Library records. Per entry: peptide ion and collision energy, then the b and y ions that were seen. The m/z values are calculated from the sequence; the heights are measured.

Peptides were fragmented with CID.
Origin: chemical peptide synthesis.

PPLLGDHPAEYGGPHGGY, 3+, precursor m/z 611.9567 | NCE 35
• 182.081  3 (y1)
• 296.124  4 (y3)
• 308.197  2 (b3)
• 365.698  14 (b7^2)
• 404.175  1 (y8^2)
• 414.224  8 (b8^2)
• 421.281  5 (b4)
• 433.183  8 (y4)
• 449.743  33 (b9^2)
• 478.302  2 (b5)
• 504.215  29 (y10^2)
• 514.264  63 (b10^2)
• 530.236  8 (y5)
• 552.741  93 (y11^2)
• 587.257  13 (y6)
• 593.329  23 (b6)
• 595.796  19 (b11^2)
• 621.270  2 (y12^2)
• 624.306  4 (b12^2)
• 644.279  35 (y7)
• 652.817  15 (b13^2)
• 701.344  9 (b14^2)
• 707.295  16 (y14^2)
• 730.388  100 (b7)
• 763.837  25 (y15^2)
• 769.873  27 (b15^2)
• 798.384  2 (b16^2)
• 807.342  34 (y8)
• 820.379  22 (y16^2)
• 827.441  3 (b8)
• 868.905  63 (y17^2)
• 936.385  38 (y9)
• 1007.422  9 (y10)
• 1027.521  2 (b10)
• 1104.474  12 (y11)

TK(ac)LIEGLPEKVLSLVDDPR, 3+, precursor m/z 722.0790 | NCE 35
• 272.172  56 (y2)
• 357.693  1 (y6^2)
• 385.245  13 (b3)
• 387.199  3 (y3)
• 498.329  7 (b4)
• 502.226  11 (y4)
• 512.290  1 (b9^2)
• 576.337  5 (b10^2)
• 601.294  27 (y5)
• 625.871  22 (b11^2)
• 627.371  8 (b5)
• 635.854  1 (y11^2)
• 682.413  14 (b12^2)
• 684.393  18 (b6)
• 714.378  12 (y6)
• 725.929  2 (b13^2)
• 740.922  2 (y13^2)
• 769.433  16 (y14^2)
• 782.471  10 (b14^2)
• 797.477  23 (b7)
• 801.410  37 (y7)
• 832.006  21 (b15^2)
• 833.954  15 (y15^2)
• 889.519  8 (b16^2)
• 890.496  32 (y16^2)
• 914.494  12 (y8)
• 947.033  100 (b17^2)
• 995.559  2 (b18^2)
• 1013.563  3 (y9)
• 1023.572  3 (b9)
• 1151.667  3 (b10)
• 1250.735  4 (b11)
• 1363.820  8 (b12)
• 1450.852  2 (b13)

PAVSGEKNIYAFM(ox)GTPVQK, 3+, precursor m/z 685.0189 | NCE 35
• 236.150  1 (y4^2)
• 268.166  12 (b3)
• 275.171  8 (y2)
• 315.184  3 (y6^2)
• 335.182  1 (b7^2)
• 355.198  11 (b4)
• 374.240  6 (y3)
• 388.702  5 (y7^2)
• 392.203  2 (b8^2)
• 412.219  6 (b5)
• 448.745  6 (b9^2)
• 462.236  34 (y8^2)
• 471.293  89 (y4)
• 497.755  14 (y9^2)
• 530.277  13 (b10^2)
• 541.262  29 (b6)
• 565.796  26 (b11^2)
• 572.340  17 (y5)
• 579.287  16 (y10^2)
• 629.362  100 (y6)
• 635.829  37 (y11^2)
• 639.330  38 (b12^2)
• 669.357  24 (b7)
• 692.850  3 (y12^2)
• 712.848  32 (b13^2)
• 741.358  6 (b14^2)
• 756.898  9 (y13^2)
• 776.397  51 (y7)
• 783.400  36 (b8)
• 791.882  24 (b15^2)
• 821.419  9 (y14^2)
• 840.409  11 (b16^2)
• 849.930  13 (y15^2)
• 889.943  14 (b17^2)
• 893.446  60 (y16^2)
• 896.484  20 (b9)
• 923.466  38 (y8)
• 942.980  29 (y17^2)
• 953.972  30 (b18^2)
• 978.498  20 (y18^2)
• 994.503  24 (y9)
• 1059.547  15 (b10)
• 1130.584  21 (b11)
• 1157.566  10 (y10)
• 1277.652  5 (b12)

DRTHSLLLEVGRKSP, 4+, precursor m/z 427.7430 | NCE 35
• 203.103  5 (y2)
• 215.134  1 (y6^3)
• 255.625  12 (b4^2)
• 272.135  2 (b2)
• 295.843  1 (y8^3)
• 299.141  17 (b5^2)
• 322.198  100 (y6^2)
• 355.683  13 (b6^2)
• 355.861  6 (b9^3)
• 371.233  2 (y10^3)
• 373.183  2 (b3)
• 386.719  4 (y7^2)
• 388.884  3 (b10^3)
• 400.243  6 (y11^3)
• 407.891  4 (b11^3)
• 412.225  33 (b7^2)
• 443.261  12 (y8^2)
• 445.930  5 (y12^3)
• 459.925  20 (b12^3)
• 468.767  13 (b8^2)
• 487.299  3 (y4)
• 499.803  63 (y9^2)
• 502.623  25 (b13^3)
• 510.242  21 (b4)
• 531.646  98 (y14^3)
• 533.288  30 (b9^2)
• 544.320  8 (y5)
• 556.345  15 (y10^2)
• 582.822  3 (b10^2)
• 597.274  5 (b5)
• 599.861  28 (y11^2)
• 643.389  4 (y6)
• 689.383  1 (b12^2)
• 710.358  4 (b6)
• 753.431  1 (b13^2)
• 772.431  3 (y7)
• 796.947  2 (b14^2)
• 823.442  4 (b7)

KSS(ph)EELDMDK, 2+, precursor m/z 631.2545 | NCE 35
• 216.134  20 (b2)
• 262.140  31 (y2)
• 311.149  4 (y5^2)
• 321.113  2 (b5^2)
• 377.655  3 (b6^2)
• 383.133  7 (b3)
• 393.180  100 (y3)
• 435.168  4 (b7^2)
• 440.192  8 (y7^2)
• 500.688  8 (b8^2)
• 508.207  70 (y4)
• 512.175  4 (b4)
• 523.691  22 (y8^2)
• 558.202  22 (b9^2)
• 567.207  85 (y9^2)
• 621.291  28 (y5)
• 641.218  9 (b5)
• 750.334  51 (y6)
• 754.302  25 (b6)
• 869.329  65 (b7)
• 879.376  63 (y7)
• 1000.369  25 (b8)
• 1046.375  22 (y8)
• 1115.396  30 (b9)
• 1133.407  29 (y9)

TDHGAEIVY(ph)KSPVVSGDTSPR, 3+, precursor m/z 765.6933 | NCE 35
• 272.172  5 (y2)
• 354.141  7 (b3)
• 359.204  5 (y3)
• 360.170  2 (y7^2)
• 409.704  1 (y8^2)
• 411.162  5 (b4)
• 412.201  5 (b8^2)
• 459.238  2 (y9^2)
• 460.251  43 (y4)
• 482.199  10 (b5)
• 507.764  30 (y10^2)
• 533.716  7 (b9^2)
• 551.280  16 (y11^2)
• 575.278  13 (y5)
• 597.763  10 (b10^2)
• 611.242  18 (b6)
• 615.328  11 (y12^2)
• 632.300  94 (y6)
• 641.279  38 (b11^2)
• 689.806  10 (b12^2)
• 719.332  100 (y7)
• 724.326  26 (b7)
• 736.843  21 (y13^2)
• 739.340  31 (b13^2)
• 786.377  15 (y14^2)
• 788.874  36 (b14^2)
• 818.400  88 (y8)
• 823.394  54 (b8)
• 832.390  28 (b15^2)
• 842.919  30 (y15^2)
• 860.901  3 (b16^2)
• 907.440  14 (y16^2)
• 917.469  14 (y9)
• 918.414  39 (b17^2)
• 942.959  8 (y17^2)
• 968.938  5 (b18^2)
• 971.469  47 (y18^2)
• 1012.454  5 (b19^2)
• 1014.521  83 (y10)
• 1039.999  2 (y19^2)
• 1066.424  26 (b9)
• 1101.553  23 (y11)
• 1194.519  21 (b10)
• 1229.648  2 (y12)
• 1281.551  7 (b11)

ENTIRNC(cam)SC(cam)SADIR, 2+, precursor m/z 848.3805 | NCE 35
• 288.203  57 (y2)
• 614.326  2 (b5)
• 676.314  1 (y11^2)
• 704.783  1 (b12^2)
• 728.369  1 (b6)
• 783.859  34 (y13^2)
• 808.362  3 (y7)
• 968.392  1 (y8)
• 1082.435  5 (y9)
• 1135.462  1 (b9)
• 1293.531  2 (b11)
• 1408.558  100 (b12)
• 1521.642  3 (b13)

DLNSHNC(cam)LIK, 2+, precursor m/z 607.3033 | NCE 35
• 229.118  18 (b2)
• 260.197  14 (y2)
• 343.161  9 (b3)
• 373.281  11 (y3)
• 392.710  29 (y6^2)
• 421.167  3 (b7^2)
• 430.193  13 (b4)
• 436.226  11 (y7^2)
• 477.709  18 (b8^2)
• 493.248  100 (y8^2)
• 533.312  21 (y4)
• 534.251  7 (b9^2)
• 549.790  76 (y9^2)
• 567.252  24 (b5)
• 647.354  66 (y5)
• 681.295  16 (b6)
• 784.413  63 (y6)
• 841.326  16 (b7)
• 871.445  76 (y7)
• 954.410  43 (b8)
• 985.488  38 (y8)
• 1067.494  91 (b9)

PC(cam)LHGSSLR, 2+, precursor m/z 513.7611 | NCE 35
• 175.119  7 (y1)
• 258.091  47 (b2)
• 288.203  2 (y2)
• 328.677  10 (y6^2)
• 370.163  1 (b7^2)
• 371.175  28 (b3)
• 375.235  6 (y3)
• 385.219  6 (y7^2)
• 426.705  2 (b8^2)
• 462.267  11 (y4)
• 465.235  46 (y8^2)
• 508.234  9 (b4)
• 519.289  41 (y5)
• 565.255  5 (b5)
• 652.287  3 (b6)
• 656.347  100 (y6)
• 739.319  2 (b7)
• 769.432  86 (y7)
• 852.403  8 (b8)
• 929.462  8 (y8)

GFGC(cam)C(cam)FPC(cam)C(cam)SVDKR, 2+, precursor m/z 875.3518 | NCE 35
• 303.214  22 (y2)
• 418.241  7 (y3)
• 422.149  2 (b4)
• 462.705  2 (y7^2)
• 511.231  1 (y8^2)
• 517.309  2 (y4)
• 582.180  3 (b5)
• 604.341  9 (y5)
• 664.781  6 (y10^2)
• 729.248  11 (b6)
• 744.796  7 (y11^2)
• 764.372  8 (y6)
• 773.307  29 (y12^2)
• 788.296  2 (b13^2)
• 826.301  4 (b7)
• 846.841  11 (y13^2)
• 924.403  8 (y7)
• 986.332  5 (b8)
• 1021.455  100 (y8)
• 1146.362  3 (b9)
• 1168.524  19 (y9)
• 1328.554  10 (y10)
• 1332.463  4 (b11)
• 1447.490  19 (b12)
• 1545.607  1 (y12)
• 1575.585  6 (b13)

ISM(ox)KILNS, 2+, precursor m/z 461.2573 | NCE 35
• 201.123  37 (b2)
• 220.093  37 (y2)
• 333.177  19 (y3)
• 348.159  7 (b3)
• 351.715  2 (b6^2)
• 361.199  12 (y6^2)
• 404.715  88 (y7^2)
• 408.736  60 (b7^2)
• 446.261  9 (y4)
• 476.254  12 (b4)
• 574.356  30 (y5)
• 589.338  30 (b5)
• 702.422  86 (b6)
• 721.391  100 (y6)
• 808.423  79 (y7)
• 816.465  12 (b7)